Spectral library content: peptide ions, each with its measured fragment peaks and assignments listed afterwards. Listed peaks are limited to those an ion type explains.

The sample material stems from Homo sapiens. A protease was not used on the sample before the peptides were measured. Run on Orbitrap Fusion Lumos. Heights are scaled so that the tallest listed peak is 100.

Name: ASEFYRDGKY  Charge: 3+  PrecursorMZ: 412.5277
102.055 9 immonium E
120.081 30 immonium F
131.082 20 a2
136.076 78 immonium Y
182.082 19 y1
186.124 8 int GK
189.087 39 int SE-CO
199.072 6 int SE-H2O
217.083 27 int SE
249.124 14 int EF-CO
277.119 5 int EF
367.199 5 y3
401.199 4 y6++
457.253 18 int RDGK
620.317 42 y5-H2O
638.328 17 y5
801.392 44 y6
931.435 5 y7-NH3
948.461 100 y7
1059.492 13 y8-H2O
1077.503 18 y8
1164.536 39 y9
Certainty: 0.99

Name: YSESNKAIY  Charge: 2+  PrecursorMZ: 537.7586
136.076 100 immonium Y
182.082 54 y1
217.083 3 int SE
223.109 34 a2
233.093 8 b2-H2O
243.146 3 int NK
251.104 19 b2
295.166 8 y2
330.178 5 int SNK
362.136 8 b3-H2O
401.216 7 int SNKA
427.268 3 int NKAI
459.222 5 int ESNK
494.299 4 y4
581.223 3 b5
608.343 5 y5
692.291 3 b6-NH3
695.375 20 y6
709.318 16 b6
752.361 12 a7
762.345 19 b7-H2O
763.330 7 b7-NH3
780.355 95 b7
806.408 8 y7-H2O
824.418 33 y7
865.445 25 a8
875.429 6 b8-H2O
876.416 6 b8-NH3
893.440 59 b8
911.450 55 y8
Certainty: 0.99